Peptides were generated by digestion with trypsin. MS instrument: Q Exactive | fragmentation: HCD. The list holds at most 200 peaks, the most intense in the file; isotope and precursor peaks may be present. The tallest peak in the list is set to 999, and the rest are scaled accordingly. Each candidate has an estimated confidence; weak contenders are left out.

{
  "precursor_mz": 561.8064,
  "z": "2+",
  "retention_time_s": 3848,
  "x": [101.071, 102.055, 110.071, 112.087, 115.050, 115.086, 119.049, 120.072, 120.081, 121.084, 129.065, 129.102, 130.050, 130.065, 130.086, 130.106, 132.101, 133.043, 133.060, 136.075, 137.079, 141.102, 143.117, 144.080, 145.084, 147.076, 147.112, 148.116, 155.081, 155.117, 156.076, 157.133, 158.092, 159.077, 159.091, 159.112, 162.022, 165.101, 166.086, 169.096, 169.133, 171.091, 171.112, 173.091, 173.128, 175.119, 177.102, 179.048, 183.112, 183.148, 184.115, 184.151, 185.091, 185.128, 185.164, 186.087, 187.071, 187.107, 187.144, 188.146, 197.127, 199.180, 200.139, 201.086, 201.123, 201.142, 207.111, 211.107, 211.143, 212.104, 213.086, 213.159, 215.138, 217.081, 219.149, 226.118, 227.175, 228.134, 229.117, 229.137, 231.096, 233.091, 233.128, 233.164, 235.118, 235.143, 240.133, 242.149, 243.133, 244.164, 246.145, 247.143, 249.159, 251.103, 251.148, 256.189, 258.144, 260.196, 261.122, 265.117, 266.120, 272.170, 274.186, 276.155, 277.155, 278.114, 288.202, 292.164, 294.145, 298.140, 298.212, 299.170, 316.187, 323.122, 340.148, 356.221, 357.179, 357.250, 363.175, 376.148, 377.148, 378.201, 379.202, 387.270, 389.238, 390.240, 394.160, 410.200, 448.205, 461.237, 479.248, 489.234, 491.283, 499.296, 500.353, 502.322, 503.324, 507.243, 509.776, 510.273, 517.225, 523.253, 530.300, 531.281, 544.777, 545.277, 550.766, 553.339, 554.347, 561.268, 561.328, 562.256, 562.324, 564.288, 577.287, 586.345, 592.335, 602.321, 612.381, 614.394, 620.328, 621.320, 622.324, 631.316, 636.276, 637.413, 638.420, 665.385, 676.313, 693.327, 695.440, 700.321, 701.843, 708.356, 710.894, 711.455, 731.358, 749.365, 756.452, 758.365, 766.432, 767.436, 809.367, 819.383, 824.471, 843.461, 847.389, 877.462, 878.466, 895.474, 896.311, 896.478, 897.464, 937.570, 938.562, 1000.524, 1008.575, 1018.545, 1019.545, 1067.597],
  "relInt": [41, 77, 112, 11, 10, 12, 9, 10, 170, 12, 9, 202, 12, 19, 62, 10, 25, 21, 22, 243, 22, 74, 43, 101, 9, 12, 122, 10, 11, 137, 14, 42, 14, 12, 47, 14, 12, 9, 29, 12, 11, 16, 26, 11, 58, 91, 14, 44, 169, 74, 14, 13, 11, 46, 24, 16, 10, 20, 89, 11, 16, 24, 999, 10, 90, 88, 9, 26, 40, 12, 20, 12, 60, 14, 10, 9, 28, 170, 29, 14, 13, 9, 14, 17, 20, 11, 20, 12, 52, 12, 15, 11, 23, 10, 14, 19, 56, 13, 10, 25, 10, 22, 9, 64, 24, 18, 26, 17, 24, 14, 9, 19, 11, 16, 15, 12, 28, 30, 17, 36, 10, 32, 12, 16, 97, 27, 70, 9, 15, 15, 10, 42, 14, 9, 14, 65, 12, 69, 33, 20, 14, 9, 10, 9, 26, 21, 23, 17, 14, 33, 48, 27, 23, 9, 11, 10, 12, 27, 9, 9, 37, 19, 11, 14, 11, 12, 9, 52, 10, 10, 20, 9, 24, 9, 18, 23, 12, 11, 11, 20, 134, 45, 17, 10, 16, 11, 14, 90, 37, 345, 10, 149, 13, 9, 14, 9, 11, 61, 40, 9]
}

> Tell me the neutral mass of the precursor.
(m/z − 1.00728) × 2 = 1121.598 Da.

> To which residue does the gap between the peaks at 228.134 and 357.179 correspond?
A difference of 129.045 is observed; it matches glutamate (E), residue mass 129.043.

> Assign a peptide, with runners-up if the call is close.
NIETYLLEK - firm, 99%

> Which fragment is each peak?
102.055 (Imm-E), 129.102 (y1-H2O), 130.086 (y1-NH3), 136.075 (Imm-Y), 137.079 (Imm-Y isotope), 147.112 (y1), 148.116 (y1 isotope), 199.180 (internal LL-CO), 200.139 (a2), 201.142 (a2 isotope), 211.107 (b2-NH3), 213.086 (internal ET-H2O), 215.138 (internal IE-CO), 227.175 (internal LL), 228.134 (b2), 229.137 (b2 isotope), 231.096 (internal ET), 243.133 (internal IE), 249.159 (internal YL-CO), 258.144 (y2-H2O), 265.117 (internal TY), 266.120 (internal TY isotope), 276.155 (y2), 277.155 (internal YL), 340.148 (b3-NH3), 357.179 (b3), 376.148 (internal ETY-H2O), 377.148 (internal ETY-H2O isotope), 378.201 (internal TYL), 379.202 (internal TYL isotope), 389.238 (y3), 390.240 (internal YLL), 394.160 (internal ETY), 491.283 (internal TYLL), 502.322 (y4), 503.324 (y4 isotope), 507.243 (internal IETY), 665.385 (y5), 766.432 (y6), 767.436 (y6 isotope), 877.462 (y7-H2O), 878.466 (y7-H2O isotope), 895.474 (y7), 896.478 (y7 isotope)

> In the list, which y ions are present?
y1, y2, y3, y4, y5, y6 and y7.

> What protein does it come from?
Myosin-10 (MYH10, P35580), residues 260 to 268; the same sequence is also encoded elsewhere (other genes: 3).